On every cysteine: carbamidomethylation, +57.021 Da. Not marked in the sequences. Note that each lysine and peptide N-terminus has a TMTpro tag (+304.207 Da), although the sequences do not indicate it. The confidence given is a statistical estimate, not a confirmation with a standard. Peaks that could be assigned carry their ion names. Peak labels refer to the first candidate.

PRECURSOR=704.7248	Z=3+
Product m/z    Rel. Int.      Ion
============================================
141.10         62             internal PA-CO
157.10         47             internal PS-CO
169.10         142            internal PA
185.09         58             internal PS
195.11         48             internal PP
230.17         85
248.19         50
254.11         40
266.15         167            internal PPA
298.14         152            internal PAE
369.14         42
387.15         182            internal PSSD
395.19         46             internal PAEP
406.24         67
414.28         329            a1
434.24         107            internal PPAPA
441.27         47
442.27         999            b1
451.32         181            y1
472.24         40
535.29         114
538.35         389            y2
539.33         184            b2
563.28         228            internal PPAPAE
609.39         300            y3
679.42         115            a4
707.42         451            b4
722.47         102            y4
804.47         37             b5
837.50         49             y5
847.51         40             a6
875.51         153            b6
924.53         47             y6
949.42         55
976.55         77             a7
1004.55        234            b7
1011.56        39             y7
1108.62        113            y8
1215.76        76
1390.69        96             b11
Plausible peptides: {"HPPAPAEPSSDLASK": "very high, 99%"}
Bonds covered: 13 of 14
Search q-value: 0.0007
Neutral mass: 2111.153 Da

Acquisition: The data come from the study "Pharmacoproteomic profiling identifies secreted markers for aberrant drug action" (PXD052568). Source species: Homo sapiens. The sample: strain: HepaRG. The enzyme used for digestion was trypsin.